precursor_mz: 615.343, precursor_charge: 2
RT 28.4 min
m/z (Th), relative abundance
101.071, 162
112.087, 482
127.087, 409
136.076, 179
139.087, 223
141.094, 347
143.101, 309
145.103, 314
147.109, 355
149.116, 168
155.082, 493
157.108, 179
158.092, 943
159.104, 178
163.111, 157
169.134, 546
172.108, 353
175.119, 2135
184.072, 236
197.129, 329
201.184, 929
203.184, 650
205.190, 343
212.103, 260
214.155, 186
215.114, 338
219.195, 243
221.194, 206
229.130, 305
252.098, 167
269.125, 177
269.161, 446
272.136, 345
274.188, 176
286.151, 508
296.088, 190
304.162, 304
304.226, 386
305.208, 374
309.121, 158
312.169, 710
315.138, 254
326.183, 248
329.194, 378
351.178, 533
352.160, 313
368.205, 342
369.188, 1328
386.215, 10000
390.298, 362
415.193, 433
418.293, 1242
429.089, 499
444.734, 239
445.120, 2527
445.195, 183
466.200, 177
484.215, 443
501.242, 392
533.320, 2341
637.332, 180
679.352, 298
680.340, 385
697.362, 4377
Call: (itraq8)-LDPVDGPGR
How sure: high
Modifications: an iTRAQ 8-plex tag on the N-terminus
Elemental formula: C46[13C]7H88N15[15N]O17
Calculated mass: 1228.6719 Da
Intensity explained: 67%
Cleavages seen: 6 of 8
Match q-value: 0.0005
Neutral mass: 1228.671 Da
Stretches of unproven order: P3-V4, P7-G8
Fragment annotation:
| m/z | ion |
|---|---|
| 112.087 | immonium R-NH3 |
| 127.087 | int GP-CO |
| 155.082 | int GP |
| 157.108 | y1-H2O |
| 158.092 | y1-NH3 |
| 169.134 | int PV-CO |
| 175.119 | y1 |
| 197.129 | int PV |
| 212.103 | int GPG |
| 215.114 | y2-NH3 |
| 305.208 | intact tag |
| 312.169 | y3-NH3 |
| 329.194 | y3 |
| 368.205 | y4-H2O |
| 369.188 | y4-NH3 |
| 386.215 | y4 |
| 390.298 | a1 |
| 418.293 | b1 |
| 484.215 | y5-NH3 |
| 501.242 | y5 |
| 533.320 | b2 |
| 679.352 | y7-H2O |
| 680.340 | y7-NH3 |
| 697.362 | y7 |

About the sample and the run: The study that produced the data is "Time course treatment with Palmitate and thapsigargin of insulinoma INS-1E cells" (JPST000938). Sample: Rattus rattus. Sample details: material: INS-1E insulinoma cells; strain: INS-1E. The protease here was trypsin. MS2 spectra: HCD, acquired on LTQ Orbitrap Velos.